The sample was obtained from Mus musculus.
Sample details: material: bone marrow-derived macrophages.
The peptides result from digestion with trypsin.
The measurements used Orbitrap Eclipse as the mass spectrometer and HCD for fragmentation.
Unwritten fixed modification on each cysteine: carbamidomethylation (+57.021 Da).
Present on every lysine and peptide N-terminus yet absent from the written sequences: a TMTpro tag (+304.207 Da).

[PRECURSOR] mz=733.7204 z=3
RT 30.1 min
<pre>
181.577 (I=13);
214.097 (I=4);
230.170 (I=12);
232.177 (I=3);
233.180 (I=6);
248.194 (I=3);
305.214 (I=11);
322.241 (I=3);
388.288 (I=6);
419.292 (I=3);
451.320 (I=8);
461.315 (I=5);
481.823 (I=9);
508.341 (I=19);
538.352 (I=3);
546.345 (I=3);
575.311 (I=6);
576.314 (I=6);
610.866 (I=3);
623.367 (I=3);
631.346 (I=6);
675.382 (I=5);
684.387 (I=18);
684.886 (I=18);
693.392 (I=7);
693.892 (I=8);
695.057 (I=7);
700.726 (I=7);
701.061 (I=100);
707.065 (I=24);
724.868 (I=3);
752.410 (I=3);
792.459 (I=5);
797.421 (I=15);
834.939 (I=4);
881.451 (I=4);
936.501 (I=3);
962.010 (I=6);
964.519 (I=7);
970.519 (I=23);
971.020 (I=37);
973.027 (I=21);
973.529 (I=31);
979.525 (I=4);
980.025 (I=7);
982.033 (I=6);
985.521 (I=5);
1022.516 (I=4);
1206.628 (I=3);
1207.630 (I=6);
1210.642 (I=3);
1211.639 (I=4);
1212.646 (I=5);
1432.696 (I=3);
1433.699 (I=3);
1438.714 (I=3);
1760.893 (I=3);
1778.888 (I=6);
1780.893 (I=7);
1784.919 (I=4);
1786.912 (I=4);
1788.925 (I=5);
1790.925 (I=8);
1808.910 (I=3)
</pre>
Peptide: RKS[Phospho]EEEEDGK (prob. 0.99)
Formula: C71[13C]21H155N18[15N]6O34P
Theoretical neutral mass: 2198.1402 Da
Matched intensity: 32%
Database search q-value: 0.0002
Protein: DNA topoisomerase 1 (Top1, Q04750)
Residues: 165-174
Species: Mus musculus
Neutral mass: 2198.139 Da
Fragment annotation: 701.061 [prec-H3PO4^3]; 508.341 [y2]; 797.421 [b8-H3PO4^2]; 305.214 [cleaved tag]; 481.823 [b3-H3PO4^2]; 451.320 [y1]; 461.315 [b1]; 675.382 [b6-H3PO4^2]; 881.451 [y5]; 623.367 [y3]; 546.345 [b4-H3PO4^2]; 752.410 [y4]; 610.866 [b5-H3PO4^2]